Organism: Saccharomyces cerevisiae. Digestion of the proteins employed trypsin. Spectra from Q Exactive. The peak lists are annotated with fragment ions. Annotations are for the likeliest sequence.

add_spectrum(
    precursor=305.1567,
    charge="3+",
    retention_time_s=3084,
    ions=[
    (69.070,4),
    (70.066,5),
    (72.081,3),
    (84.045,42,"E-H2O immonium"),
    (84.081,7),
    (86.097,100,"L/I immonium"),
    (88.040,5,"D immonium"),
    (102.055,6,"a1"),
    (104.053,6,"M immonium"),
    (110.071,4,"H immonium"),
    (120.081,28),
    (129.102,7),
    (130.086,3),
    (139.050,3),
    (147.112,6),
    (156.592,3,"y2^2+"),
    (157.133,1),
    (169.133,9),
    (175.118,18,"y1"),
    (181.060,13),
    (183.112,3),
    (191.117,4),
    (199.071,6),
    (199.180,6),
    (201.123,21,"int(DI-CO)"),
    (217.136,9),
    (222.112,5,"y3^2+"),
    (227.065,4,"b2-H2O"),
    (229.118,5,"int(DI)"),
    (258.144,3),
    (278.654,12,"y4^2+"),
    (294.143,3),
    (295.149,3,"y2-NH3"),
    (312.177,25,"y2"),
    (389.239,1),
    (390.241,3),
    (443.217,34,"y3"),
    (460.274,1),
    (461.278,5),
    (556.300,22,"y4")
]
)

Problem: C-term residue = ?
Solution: R, that is, arginine.

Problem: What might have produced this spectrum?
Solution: EDILMHR
Certainty: secure
Competing matches: none in contention

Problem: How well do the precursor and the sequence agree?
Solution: With a calculated m/z of 305.1569, the error comes to -0.5 ppm.

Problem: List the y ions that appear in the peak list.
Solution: y1, y2, y3 and y4.

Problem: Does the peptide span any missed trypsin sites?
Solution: There are none.